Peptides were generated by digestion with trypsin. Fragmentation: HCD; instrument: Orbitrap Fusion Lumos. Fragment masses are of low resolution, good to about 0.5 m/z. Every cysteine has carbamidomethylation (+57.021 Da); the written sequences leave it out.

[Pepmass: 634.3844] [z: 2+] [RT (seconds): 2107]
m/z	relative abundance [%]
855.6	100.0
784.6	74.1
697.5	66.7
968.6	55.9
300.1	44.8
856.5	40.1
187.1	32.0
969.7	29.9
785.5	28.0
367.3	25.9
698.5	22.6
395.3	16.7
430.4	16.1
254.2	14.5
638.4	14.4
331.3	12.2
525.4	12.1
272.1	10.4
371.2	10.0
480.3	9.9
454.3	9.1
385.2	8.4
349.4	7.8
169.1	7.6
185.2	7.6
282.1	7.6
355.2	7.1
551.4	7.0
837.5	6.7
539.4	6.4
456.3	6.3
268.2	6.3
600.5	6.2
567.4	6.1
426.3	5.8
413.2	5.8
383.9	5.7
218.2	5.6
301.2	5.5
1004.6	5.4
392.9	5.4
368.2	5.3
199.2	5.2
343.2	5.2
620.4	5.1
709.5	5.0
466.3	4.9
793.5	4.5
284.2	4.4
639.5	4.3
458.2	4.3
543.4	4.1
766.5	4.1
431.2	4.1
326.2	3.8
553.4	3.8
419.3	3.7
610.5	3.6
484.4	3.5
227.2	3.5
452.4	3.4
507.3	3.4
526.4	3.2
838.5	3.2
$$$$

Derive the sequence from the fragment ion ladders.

The neutral mass is 1266.754 Da for the 2+ precursor at m/z 634.3844.

y series, C-terminal end first, starting from the mass of water plus a proton (19.018):
y2 218.2: +199.2 = possibly A + K/Q
y3 331.3: +113.1 = L/I
y4 430.4: +99.1 = V
y5 543.4: +113.0 = L/I
y6 600.5: +57.1 = G
y7 697.5: +97.0 = P
y8 784.6: +87.1 = S
y9 855.6: +71.0 = A
y10 968.6: +113.0 = L/I
Gap from the last y ion to MH+: 299.2 = possibly L/I + W

b series, N-terminal end first, starting from the mass of a proton (1.007):
b(n) 187.1: +186.1 = possibly W, or A + D, or E + G, or S + V
b(n) 300.1: +113.0 = L/I
b(n) 413.2: +113.1 = L/I
b(n) 484.4: +71.2 = A

Together the steps give (186.1 Da)LLASPGLVL(199.2 Da), with each open stretch written as its mass. L is written for L/I.

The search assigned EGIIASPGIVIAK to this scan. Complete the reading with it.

The gap of 186.1 is EG, calculated 186.064.
The gap of 199.2 is AK, calculated 199.132.
The whole peptide comes to 1266.755 Da, against 1266.754 measured.

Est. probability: 0.99
Annotation:
y2+ +AK 218.2
y3+ +I 331.3
y4+ +V 430.4
y5+ +I 543.4
y6+ +G 600.5
y7+ +P 697.5
y7++ 349.4
y8+ +S 784.6
y9+ +A 855.6
y10+ +I 968.6
b2+ +EG 187.1
b3+ +I 300.1
b4+ +I 413.2
b5+ +A 484.4
y5-H2O+ 525.4
y8-H2O+ 766.5
y9-H2O+ 837.5
b2-H2O+ 169.1
b4-H2O+ 395.3
b5-H2O+ 466.3
b6-H2O+ 553.4
a3+ 272.1
a4+ 385.2
a5+ 456.3
y4+ M+1 431.2
y7+ M+1 698.5
y8+ M+1 785.5
y9+ M+1 856.5
y10+ M+1 969.7